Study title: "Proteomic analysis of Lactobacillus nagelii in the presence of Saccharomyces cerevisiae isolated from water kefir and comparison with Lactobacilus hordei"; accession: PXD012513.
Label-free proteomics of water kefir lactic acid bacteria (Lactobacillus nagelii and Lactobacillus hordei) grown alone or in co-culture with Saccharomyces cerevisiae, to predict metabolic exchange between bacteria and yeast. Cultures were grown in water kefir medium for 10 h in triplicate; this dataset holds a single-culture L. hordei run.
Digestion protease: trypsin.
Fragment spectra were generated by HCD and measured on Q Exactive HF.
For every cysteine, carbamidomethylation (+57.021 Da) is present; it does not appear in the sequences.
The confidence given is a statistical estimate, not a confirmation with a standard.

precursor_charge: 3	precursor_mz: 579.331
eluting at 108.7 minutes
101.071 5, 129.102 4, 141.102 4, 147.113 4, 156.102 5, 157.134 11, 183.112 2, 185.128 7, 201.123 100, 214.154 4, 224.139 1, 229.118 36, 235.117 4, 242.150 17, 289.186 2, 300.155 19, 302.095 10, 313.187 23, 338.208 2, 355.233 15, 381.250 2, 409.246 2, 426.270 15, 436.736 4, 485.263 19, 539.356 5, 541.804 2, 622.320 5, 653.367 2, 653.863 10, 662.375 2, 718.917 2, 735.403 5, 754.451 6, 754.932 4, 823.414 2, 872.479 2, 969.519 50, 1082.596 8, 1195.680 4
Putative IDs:
- DIALQLLPHLMTTAAK | very high, 99%
PTMs: none | Monoisotopic mass: 1734.9702 Da | Protein: Threonine synthase (BSQ49_00340, A0A3S6QLX5) | Location: 114-129 | Species: Liquorilactobacillus hordei
Fragment annotation: imm. Q (101.07), y1-H2O (129.10), y1 (147.11), IA-CO internal (157.13), IA internal (185.13), a2 (201.12), LQ-CO internal (214.15), b2 (229.12), PH internal (235.12), LQ internal (242.15), y3 (289.19), b3 (300.16), ALQ internal (313.19), LQL internal (355.23), IALQ internal (426.27), y8^2+ (436.74), y9^2+ (485.26), y10^2+ (541.80), y6 (622.32), y12-H2O^2+ (653.37), y12-NH3^2+ (653.86), y12^2+ (662.38), y13^2+ (718.92), y7 (735.40), y9 (969.52), y10 (1082.60), y11 (1195.68)